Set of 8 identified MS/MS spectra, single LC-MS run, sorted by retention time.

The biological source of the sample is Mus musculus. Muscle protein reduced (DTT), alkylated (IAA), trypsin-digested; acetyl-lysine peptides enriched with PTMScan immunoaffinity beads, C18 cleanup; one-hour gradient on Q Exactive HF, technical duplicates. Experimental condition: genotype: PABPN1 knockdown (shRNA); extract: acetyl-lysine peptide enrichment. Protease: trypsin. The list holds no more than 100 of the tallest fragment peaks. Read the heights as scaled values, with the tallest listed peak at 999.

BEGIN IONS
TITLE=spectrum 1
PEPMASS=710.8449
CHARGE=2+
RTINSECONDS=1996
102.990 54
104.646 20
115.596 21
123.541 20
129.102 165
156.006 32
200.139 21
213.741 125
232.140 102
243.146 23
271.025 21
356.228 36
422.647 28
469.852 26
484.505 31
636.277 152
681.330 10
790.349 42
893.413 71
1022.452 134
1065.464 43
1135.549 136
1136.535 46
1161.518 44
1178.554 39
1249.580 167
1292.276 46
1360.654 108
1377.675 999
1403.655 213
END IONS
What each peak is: 232.14 is y2, 636.28 is y6, 893.41 is y8, 1022.45 is y9, 1135.55 is y10, 1249.58 is y11
Rank 1: K(ac)NIEEKSGMEGR picked at isotope +1, probability 90%

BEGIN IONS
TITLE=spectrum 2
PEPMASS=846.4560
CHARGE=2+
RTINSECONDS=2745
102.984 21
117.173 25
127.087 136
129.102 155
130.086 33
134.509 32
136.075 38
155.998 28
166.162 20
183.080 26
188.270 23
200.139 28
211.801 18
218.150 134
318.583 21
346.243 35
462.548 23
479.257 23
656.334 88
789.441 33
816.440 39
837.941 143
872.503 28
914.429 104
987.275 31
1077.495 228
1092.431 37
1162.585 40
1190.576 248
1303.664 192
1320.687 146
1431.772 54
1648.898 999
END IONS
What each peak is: 129.10 is y1-18, 130.09 is y1-17, 136.08 is imm(Y), 200.14 is y2-18, 218.15 is y2, 656.33 is b6, 914.43 is b9, 1077.50 is b10, 1162.59 is a11, 1190.58 is b11, 1303.66 is b12
Rank 1: DAVRVDSGNYILK(ac)AK picked at isotope +1, probability 90%

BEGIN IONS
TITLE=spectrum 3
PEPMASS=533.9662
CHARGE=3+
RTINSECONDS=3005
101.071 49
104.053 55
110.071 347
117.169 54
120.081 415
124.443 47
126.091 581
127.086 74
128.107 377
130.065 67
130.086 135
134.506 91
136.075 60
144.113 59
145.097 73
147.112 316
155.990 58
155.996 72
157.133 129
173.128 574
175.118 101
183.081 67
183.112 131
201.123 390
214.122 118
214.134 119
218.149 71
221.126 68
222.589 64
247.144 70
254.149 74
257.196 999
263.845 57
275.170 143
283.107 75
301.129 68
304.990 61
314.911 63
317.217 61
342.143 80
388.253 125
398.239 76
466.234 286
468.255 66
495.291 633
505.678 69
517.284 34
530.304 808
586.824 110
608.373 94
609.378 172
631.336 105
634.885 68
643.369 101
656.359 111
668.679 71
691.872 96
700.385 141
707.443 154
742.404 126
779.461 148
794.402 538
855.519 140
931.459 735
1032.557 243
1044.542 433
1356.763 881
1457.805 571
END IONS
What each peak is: 110.07 is imm(H), 126.09 is imm(K(ac)-17), 130.09 is y1-17, 136.08 is imm(Y), 147.11 is y1, 173.13 is a2, 183.11 is b2-18, 201.12 is b2, 218.15 is y2, 254.15 is b3-18, 275.17 is y3, 388.25 is y4, 466.23 is y8(2+), 631.34 is y6, 794.40 is y7, 931.46 is y8, 1044.54 is y9
Rank 1: VTALK(ac)LHYNELGAK picked at isotope +1, probability 99%

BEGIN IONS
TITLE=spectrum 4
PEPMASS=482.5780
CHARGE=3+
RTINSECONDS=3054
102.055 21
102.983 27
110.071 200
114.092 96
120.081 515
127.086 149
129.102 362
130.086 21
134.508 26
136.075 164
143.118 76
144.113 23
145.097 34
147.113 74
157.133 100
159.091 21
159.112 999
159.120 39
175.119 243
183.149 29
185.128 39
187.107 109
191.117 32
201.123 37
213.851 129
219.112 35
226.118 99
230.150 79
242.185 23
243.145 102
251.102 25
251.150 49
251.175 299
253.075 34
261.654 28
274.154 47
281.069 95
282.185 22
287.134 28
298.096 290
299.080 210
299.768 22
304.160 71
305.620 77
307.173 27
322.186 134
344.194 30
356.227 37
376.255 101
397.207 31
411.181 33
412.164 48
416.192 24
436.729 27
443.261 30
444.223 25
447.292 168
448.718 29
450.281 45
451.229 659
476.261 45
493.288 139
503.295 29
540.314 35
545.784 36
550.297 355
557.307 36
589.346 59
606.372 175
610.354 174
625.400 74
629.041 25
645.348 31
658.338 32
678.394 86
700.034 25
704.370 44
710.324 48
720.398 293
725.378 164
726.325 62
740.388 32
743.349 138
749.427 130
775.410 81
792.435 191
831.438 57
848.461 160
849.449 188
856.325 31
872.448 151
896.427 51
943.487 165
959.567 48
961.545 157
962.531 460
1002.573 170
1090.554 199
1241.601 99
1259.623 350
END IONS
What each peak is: 102.06 is imm(E), 110.07 is imm(H), 120.08 is imm(F), 159.11 is a2, 175.12 is y1, 187.11 is b2, 226.12 is y3(2+), 287.13 is y2-17, 304.16 is y2, 411.18 is int(C(cam)HL), 448.72 is b7(2+), 451.23 is y3, 550.30 is y4, 704.37 is y5-17, 831.44 is y6-18, 849.45 is y6, 896.43 is b7, 962.53 is y7, 1241.60 is y9-18, 1259.62 is y9
Rank 1: SVC(cam)HLQK(carb)VFER, probability 90%

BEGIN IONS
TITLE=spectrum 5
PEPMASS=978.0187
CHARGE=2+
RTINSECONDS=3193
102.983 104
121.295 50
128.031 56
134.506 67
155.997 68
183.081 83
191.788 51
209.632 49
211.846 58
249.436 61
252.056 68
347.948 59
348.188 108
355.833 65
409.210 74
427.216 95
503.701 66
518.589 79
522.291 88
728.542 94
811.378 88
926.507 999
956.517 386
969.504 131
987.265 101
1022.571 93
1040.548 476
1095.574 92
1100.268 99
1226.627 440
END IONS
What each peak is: 348.19 is y4, 427.22 is b4-18, 926.51 is y9, 1040.55 is y10, 1226.63 is y11
Rank 1: ETITLK(ac)WNPPLRDGGSK picked at isotope +1, probability 90%

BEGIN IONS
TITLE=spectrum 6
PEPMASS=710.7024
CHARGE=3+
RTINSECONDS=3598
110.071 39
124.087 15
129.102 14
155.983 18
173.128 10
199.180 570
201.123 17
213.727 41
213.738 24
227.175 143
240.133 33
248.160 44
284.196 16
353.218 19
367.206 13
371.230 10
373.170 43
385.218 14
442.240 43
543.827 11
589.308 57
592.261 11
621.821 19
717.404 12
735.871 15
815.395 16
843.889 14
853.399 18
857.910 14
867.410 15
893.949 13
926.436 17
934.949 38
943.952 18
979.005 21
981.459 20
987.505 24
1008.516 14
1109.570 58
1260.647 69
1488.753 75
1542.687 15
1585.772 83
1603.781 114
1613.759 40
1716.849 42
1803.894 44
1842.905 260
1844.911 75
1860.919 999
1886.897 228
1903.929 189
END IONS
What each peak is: 110.07 is imm(H), 129.10 is y1-18, 199.18 is a2, 227.18 is b2, 248.16 is y2, 284.20 is b3, 353.22 is b4-18, 367.21 is y3-18, 371.23 is b4, 373.17 is int(GSLD), 385.22 is y3, 442.24 is y4, 589.31 is y5
Rank 1: LLGSLDIDHNQYK(ac)FGHTK picked at isotope +2, probability 90%

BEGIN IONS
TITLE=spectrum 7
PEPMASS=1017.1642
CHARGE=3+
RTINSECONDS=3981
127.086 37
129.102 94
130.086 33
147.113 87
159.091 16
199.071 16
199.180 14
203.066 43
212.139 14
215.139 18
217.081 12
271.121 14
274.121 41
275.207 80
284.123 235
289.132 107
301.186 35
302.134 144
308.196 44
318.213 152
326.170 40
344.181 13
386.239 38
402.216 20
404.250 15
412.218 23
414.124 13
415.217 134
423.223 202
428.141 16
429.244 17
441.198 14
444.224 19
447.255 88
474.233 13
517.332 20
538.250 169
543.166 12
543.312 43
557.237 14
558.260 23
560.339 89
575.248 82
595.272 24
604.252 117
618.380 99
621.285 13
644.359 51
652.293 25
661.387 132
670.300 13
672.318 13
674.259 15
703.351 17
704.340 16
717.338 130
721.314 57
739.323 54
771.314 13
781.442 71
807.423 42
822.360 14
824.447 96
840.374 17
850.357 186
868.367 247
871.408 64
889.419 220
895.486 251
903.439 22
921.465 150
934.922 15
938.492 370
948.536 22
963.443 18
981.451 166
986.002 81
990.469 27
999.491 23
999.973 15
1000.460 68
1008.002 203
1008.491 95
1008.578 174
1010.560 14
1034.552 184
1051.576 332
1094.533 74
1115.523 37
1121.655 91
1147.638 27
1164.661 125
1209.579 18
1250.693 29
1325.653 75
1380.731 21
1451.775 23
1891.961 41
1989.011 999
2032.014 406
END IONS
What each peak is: 129.10 is y1-18, 130.09 is y1-17, 147.11 is y1, 159.09 is imm(W), 199.07 is int(SE-18), 203.07 is b2, 215.14 is int(TL), 217.08 is int(SE), 274.12 is int(LC(cam)), 284.12 is b3-18, 289.13 is int(C(cam)K), 301.19 is y2-17, 302.13 is b3, 308.20 is int(PPL), 318.21 is y2, 326.17 is int(PLD), 344.18 is int(TLE), 402.22 is int(LC(cam)K), 415.22 is b4, 423.22 is int(PPLD), 429.24 is y3-18, 441.20 is int(PLDD), 444.22 is int(KWE), 447.26 is y3, 538.25 is int(PPLDD), 543.31 is y4-17, 557.24 is b5-18, 558.26 is b9(2+), 560.34 is y4, 575.25 is b5, 595.27 is int(PPLDDG), 604.25 is int(C(cam)KWE), 644.36 is y5-17, 661.39 is y5, 807.42 is y6-17, 824.45 is y6, 871.41 is b7-18, 889.42 is b7, 921.47 is y7-17, 938.49 is y7, 1000.46 is b8-18, 1008.00 is y18-17(2+), 1034.55 is y8-17, 1051.58 is y8, 1115.52 is b9, 1147.64 is y9-17, 1164.66 is y9, 1325.65 is b11, 1380.73 is y11, 2032.01 is y18
Rank 1: DSVLC(cam)KWEPPLDDGGSEIINYTLEK(carb)K, probability 90%

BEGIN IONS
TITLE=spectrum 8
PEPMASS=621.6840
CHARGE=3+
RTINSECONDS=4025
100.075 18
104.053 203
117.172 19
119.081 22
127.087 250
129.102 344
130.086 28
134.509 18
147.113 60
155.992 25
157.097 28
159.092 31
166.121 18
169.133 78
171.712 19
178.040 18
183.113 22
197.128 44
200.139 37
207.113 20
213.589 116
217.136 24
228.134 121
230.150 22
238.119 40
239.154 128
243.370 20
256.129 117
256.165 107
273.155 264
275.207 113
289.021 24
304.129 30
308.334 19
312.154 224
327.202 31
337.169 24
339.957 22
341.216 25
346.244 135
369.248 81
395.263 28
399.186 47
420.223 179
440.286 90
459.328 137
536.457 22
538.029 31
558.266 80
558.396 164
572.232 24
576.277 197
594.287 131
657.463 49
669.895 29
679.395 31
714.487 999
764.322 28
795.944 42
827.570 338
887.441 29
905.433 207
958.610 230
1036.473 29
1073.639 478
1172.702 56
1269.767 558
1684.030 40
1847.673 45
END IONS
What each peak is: 104.05 is imm(M), 129.10 is y1-18, 130.09 is y1-17, 147.11 is y1, 157.10 is int(GV), 169.13 is int(PV-28), 197.13 is int(PV), 200.14 is int(AK), 256.13 is b2-17, 256.17 is int(GVV), 273.16 is b2, 275.21 is y2, 312.15 is int(PVD), 337.17 is b6-18(2+), 346.24 is y3, 369.25 is int(LGVV), 399.19 is int(SPVD), 420.22 is b3, 459.33 is y4, 558.40 is y5, 576.28 is b5-18, 594.29 is b5, 657.46 is y6, 669.90 is y13-18(2+), 714.49 is y7, 795.94 is y15(2+), 827.57 is y8, 905.43 is b8, 958.61 is y9, 1036.47 is b9, 1073.64 is y10, 1172.70 is y11, 1269.77 is y12
Rank 1: TK(carb)FSSPVDMLGVVLAKK, probability 85% or (carb)-TKFSSPVDMLGVVLAKK, probability 5%
The site of the modification is ambiguous.